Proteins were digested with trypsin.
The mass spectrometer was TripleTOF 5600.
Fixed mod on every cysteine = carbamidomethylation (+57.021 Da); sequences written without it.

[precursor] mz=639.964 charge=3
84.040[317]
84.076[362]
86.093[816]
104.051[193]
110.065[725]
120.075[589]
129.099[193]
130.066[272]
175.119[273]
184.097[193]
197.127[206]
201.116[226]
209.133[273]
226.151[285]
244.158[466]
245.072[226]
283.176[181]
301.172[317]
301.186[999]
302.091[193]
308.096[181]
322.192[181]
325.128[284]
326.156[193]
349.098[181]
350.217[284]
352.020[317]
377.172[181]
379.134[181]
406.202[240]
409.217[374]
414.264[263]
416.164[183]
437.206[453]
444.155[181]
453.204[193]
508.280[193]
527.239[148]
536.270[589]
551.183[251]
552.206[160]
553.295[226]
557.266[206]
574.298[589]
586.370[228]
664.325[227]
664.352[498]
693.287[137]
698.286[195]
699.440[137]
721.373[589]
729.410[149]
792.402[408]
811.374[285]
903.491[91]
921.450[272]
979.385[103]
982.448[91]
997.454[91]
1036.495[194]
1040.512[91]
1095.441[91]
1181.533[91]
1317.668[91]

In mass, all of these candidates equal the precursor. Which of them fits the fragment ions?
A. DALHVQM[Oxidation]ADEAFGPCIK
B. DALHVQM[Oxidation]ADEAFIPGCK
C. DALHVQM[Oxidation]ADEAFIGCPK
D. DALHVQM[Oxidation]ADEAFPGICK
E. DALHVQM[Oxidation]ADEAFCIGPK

E

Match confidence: 0.99
Identified fragments: 104.051 (imm. M), 283.176 (y3-H2O), 301.186 (y3), 350.217 (internal LHV), 409.217 (a4), 414.264 (y4), 437.206 (b4), 557.266 (y5-NH3), 574.298 (y5), 664.352 (b6), 721.373 (y6), 792.402 (y7), 811.374 (b7), 921.450 (y8), 997.454 (b9), 1036.495 (y9)